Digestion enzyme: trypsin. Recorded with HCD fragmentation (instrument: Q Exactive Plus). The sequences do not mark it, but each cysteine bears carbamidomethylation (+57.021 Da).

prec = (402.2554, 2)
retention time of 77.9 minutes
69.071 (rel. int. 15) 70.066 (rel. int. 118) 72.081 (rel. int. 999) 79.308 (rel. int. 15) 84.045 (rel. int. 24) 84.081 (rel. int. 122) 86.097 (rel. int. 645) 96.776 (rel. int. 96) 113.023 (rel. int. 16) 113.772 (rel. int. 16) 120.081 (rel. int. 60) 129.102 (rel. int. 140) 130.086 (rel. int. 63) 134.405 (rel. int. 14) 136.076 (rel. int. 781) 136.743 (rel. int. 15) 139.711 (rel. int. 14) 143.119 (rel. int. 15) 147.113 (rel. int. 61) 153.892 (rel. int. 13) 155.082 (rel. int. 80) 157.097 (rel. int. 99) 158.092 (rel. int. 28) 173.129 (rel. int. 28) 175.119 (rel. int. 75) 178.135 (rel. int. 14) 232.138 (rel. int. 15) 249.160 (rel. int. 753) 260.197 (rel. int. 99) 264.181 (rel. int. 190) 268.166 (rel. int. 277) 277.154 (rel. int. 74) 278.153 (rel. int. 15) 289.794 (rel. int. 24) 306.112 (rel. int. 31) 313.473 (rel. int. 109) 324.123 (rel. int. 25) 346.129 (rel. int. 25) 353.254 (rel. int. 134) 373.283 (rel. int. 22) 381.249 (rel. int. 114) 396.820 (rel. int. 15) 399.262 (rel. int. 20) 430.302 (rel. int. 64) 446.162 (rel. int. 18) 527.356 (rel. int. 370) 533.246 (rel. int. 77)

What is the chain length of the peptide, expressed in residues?
A total of 7 residues.

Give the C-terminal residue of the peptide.
Lysine, i.e. K.

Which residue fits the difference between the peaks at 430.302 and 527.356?
The gap is 97.054, which matches proline (P), residue mass 97.053.

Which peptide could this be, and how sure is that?
* YLPGLIK [99%]

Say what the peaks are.
70.066 = imm. P, 84.081 = imm. K-17, 86.097 = imm. L/I, 129.102 = y1-18, 130.086 = y1-17, 136.076 = imm. Y, 147.113 = y1, 155.082 = internal PG, 249.160 = a2, 260.197 = y2, 264.181 = y5(2+), 268.166 = internal LPG, 277.154 = b2, 373.283 = y3, 381.249 = internal LPGL, 430.302 = y4, 527.356 = y5

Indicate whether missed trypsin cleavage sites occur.
It has none.